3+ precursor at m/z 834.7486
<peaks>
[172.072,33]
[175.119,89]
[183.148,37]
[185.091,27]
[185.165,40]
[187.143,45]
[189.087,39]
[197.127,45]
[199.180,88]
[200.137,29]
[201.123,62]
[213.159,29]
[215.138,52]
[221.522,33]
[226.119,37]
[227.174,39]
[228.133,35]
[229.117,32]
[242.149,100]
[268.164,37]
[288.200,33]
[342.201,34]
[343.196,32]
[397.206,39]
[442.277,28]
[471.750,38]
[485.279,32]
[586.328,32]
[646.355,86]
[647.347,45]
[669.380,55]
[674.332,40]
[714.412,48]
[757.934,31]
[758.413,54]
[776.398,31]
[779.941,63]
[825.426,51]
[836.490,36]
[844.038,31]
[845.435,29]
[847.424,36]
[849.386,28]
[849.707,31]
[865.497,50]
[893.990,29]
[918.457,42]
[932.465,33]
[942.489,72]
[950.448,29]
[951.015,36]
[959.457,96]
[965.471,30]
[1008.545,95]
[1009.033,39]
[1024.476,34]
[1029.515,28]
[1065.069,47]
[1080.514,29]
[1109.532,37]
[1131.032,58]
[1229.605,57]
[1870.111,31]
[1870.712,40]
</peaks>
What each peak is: 242.149 b2, 959.457 y16++, 175.119 y1, 1131.032 y19++, 918.457 y8, 674.332 y6, 343.196 b3, 950.448 y16-H2O++, 1080.514 y18++, 849.386 b14-H2O++
Best candidate: IQTLEPDNWMKEVMLFGHGTR
ID confidence: 0.90
Chemical formula: C111H172N30O32S2 | Monoisotopic mass: 2501.2195 Da | Intensity explained: 19% | Bond coverage: 6 of 20 | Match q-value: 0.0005 | Protein match: Radical S-adenosyl methionine domain-containing protein 1, mitochondrial (RSAD1, Q9HA92) | Location: 321-341 | Protein's organism: Homo sapiens | Precursor neutral mass: 2501.224 Da | Order taken from the database: I1-Q2, L4-E5, P6-V13, M14-L15, F16-T20

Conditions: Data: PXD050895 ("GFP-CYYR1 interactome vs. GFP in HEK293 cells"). Source species: Homo sapiens. Conditions of this sample: strain: HEK293; material: cell lysate; extract: GFP-Trap affinity pull-down. Protease used: trypsin. Acquired on Q Exactive HF-X with HCD.